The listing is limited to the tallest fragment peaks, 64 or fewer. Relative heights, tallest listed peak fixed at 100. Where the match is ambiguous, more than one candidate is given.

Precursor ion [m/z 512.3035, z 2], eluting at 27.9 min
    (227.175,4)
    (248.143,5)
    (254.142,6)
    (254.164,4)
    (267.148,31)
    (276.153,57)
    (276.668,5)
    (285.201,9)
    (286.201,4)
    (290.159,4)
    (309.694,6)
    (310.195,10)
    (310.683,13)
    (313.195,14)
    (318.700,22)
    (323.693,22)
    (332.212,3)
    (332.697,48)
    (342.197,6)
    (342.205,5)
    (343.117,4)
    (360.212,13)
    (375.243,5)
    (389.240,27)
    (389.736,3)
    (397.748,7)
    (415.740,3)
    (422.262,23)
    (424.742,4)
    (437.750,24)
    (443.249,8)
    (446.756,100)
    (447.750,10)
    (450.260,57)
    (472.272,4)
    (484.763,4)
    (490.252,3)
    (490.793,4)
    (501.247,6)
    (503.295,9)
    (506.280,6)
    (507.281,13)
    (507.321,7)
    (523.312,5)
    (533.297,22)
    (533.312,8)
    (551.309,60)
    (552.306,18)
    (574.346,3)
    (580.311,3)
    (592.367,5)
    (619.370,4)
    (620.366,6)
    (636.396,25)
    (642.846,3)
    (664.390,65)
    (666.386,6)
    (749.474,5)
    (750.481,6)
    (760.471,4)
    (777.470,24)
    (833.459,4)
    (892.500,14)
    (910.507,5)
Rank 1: RGVHTLLDL (confident, 99%)
Formula: C45H78N14O13 | Cleavages seen: 6 of 8 | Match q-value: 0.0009 | Source protein: Exosome complex component RRP41 (Exosc4, Q921I9) | Organism: Mus musculus | Neutral mass: 1022.592 Da
Interpreted peaks: int(LL) = 227.175, b5-H2O^2 = 267.148, b5^2 = 276.153, a3 = 285.201, b3 = 313.195, b6-H2O^2 = 323.693, b6^2 = 332.697, y3-H2O = 342.205, y3 = 360.212, b7^2 = 389.240, a4 = 422.262, b8-H2O^2 = 437.750, int(TLLD) = 443.249, b8^2 = 446.756, b4 = 450.260, prec-H2O^2 = 503.295, a5 = 523.312, b5-H2O = 533.297, b5 = 551.309, y5 = 574.346, a6 = 636.396, b6 = 664.390, a7 = 749.474, b7 = 777.470, b8 = 892.500

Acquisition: The specimen is from Mus musculus. Experimental condition: material: plasma; extract: endogenous peptide extract. Keep in mind that nobody digested this sample with a protease before measuring it. The spectra were recorded on timsTOF HT.